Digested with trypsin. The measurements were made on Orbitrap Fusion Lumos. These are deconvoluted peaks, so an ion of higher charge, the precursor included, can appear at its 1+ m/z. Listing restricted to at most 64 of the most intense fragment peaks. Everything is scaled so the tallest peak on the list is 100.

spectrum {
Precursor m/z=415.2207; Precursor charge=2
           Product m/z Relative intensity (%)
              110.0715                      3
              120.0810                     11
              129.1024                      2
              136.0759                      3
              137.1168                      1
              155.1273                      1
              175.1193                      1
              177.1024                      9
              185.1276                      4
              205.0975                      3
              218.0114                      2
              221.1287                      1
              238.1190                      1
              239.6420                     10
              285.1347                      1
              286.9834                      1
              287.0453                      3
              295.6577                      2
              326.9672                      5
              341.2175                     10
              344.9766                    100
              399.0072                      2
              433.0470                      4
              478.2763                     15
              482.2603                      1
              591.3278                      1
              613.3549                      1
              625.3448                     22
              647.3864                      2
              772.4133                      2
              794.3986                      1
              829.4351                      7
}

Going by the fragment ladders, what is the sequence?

The neutral mass calculated from the precursor m/z 415.2207 and charge 2+ is 828.427 Da.

We read the y series from the C-terminus, starting from water plus a proton (19.018):
y1 185.1276: +166.1098 = R(+10.01)
y 341.2175: +156.0899 = a gap, perhaps R, or G + V
y 478.2763: +137.0588 = H
y 625.3448: +147.0685 = F
y 772.4133: +147.0685 = F
Delta (MH+ - last y): 57.02 = G

That gives GFFH[156.0899]R[+10.0083]; these steps do not settle the rest.

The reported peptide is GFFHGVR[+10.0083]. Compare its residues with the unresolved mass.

- GV: calculated 156.090, observed 156.0899
Total: 828.427 Da calculated, 828.427 Da from the precursor.

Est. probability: 99%
Annotated peaks: 110.07 imm H | 120.08 imm F | 177.10 a2 | 185.13 y1 | 205.10 b2 | 239.64 y4^2+ | 341.22 y3 | 478.28 y4 | 625.34 y5 | 772.41 y6 | 829.44 p